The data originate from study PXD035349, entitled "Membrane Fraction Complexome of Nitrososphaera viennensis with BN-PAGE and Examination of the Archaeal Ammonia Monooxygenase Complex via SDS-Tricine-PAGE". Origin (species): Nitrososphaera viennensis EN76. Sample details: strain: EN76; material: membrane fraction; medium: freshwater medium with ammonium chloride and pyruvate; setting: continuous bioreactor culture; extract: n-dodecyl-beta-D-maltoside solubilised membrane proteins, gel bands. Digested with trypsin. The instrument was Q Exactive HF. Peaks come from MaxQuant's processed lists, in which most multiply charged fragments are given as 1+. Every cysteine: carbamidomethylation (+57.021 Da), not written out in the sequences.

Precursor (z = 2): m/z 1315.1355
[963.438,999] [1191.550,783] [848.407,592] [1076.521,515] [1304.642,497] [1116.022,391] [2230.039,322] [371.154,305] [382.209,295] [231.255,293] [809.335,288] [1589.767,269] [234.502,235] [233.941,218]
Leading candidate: INTAPTGDGVNDAVIDLN(+0.98)GASAADQTK, probability 90%
Modifications: deamidation on N18 | Matched intensity: 76% | Bonds covered: 7 of 26 | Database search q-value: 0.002 | Source protein: Uncharacterized protein (NVIE_016740, A0A060HS03) | Protein positions: 141-167 | Taxon: Nitrososphaera viennensis | Observed mass: 2628.256 Da | Order not fixed by the main ion series: I1-A4, P5-N11, D12-V14, G19-K27
Identified fragments: 848.407 [y9], 963.438 [y10], 1076.521 [y11], 1191.550 [y12], 1304.642 [y13], 1589.767 [y16], 2230.039 [y23], 382.209 [b4-H2O], 371.154 [internal PTGD]